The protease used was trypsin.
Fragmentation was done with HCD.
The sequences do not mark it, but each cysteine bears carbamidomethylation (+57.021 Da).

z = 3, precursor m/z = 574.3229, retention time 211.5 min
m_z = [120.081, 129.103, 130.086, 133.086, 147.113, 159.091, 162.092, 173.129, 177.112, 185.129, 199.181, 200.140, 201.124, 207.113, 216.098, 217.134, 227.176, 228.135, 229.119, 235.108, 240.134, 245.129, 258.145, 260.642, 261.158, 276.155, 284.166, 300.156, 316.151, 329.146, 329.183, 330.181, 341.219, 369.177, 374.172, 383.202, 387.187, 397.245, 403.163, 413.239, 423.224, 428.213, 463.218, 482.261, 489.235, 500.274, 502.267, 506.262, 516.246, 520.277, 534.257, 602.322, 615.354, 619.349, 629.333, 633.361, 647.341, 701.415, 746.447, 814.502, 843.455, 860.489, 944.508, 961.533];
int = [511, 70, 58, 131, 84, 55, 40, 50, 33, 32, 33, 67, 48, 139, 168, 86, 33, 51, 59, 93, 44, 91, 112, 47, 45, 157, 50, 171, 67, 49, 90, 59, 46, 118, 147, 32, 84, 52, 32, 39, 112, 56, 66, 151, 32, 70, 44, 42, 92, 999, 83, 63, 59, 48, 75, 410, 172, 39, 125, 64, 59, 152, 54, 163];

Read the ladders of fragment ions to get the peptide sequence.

The precursor ion (m/z 574.3229, charge 3+) has a neutral mass of 1719.947 Da.

y fragments, read from the C-terminus, starting with one water and one proton (19.018):
y1 147.113: +128.095 = K
y2 276.155: +129.042 = E
y3 423.224: +147.069 = F
y4 520.277: +97.053 = P
y5 633.361: +113.084 = L/I
y6 746.447: +113.086 = L/I
y7 860.489: +114.042 = N
y8 961.533: +101.044 = T
Last y ion to MH+: 759.42 = a stretch that the mass alone does not identify

b series, reading in from the N-terminus, initial value a proton (1.007):
b2 235.108: +234.101 = perhaps A + Y, or F + S, or H + P (order unknown)
b4 463.218: +228.110 = perhaps D + L/I, or E + V, or M + P (order unknown)
b5 534.257: +71.039 = A
b6 647.341: +113.084 = L/I

b 647.341 plus y 961.533 differs from the neutral mass plus two protons by 113.09 = L/I

That gives {234.101}{228.110}ALLTNLLPFEK; these steps do not settle the rest. L is written for L/I.

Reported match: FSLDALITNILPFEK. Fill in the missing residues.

The gap of 234.101 is FS, calculated 234.100.
The gap of 228.110 is LD, calculated 228.111.
Peptide mass: 1719.945 Da (calculated).

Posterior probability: 0.99
Peaks accounted for: [(120.081, "immonium F"), (129.103, "y1-H2O+"), (130.086, "y1-NH3+"), (147.113, "y1+"), (173.129, "int. SL-CO"), (185.129, "int. AL"), (199.181, "int. LI-CO"), (200.140, "int. NI-CO"), (201.124, "int. SL"), (207.113, "a2+"), (216.098, "int. TN"), (217.134, "int. PF-CO"), (227.176, "int. LI"), (228.135, "int. NI"), (229.119, "int. LD"), (235.108, "b2+"), (245.129, "int. PF"), (258.145, "y2-H2O+"), (260.642, "y4++"), (276.155, "y2+"), (300.156, "int. LDA"), (316.151, "int. SLD"), (329.183, "int. ITN"), (330.181, "b3-H2O+"), (341.219, "int. NIL"), (374.172, "int. PFE"), (387.187, "int. SLDA"), (413.239, "int. LDAL"), (423.224, "y3+"), (463.218, "b4+"), (502.267, "y4-H2O+"), (506.262, "a5+"), (516.246, "b5-H2O+"), (520.277, "y4+"), (534.257, "b5+"), (615.354, "y5-H2O+"), (619.349, "a6+"), (629.333, "b6-H2O+"), (633.361, "y5+"), (647.341, "b6+"), (746.447, "y6+"), (843.455, "b8-H2O+"), (860.489, "y7+"), (944.508, "y8-NH3+"), (961.533, "y8+")]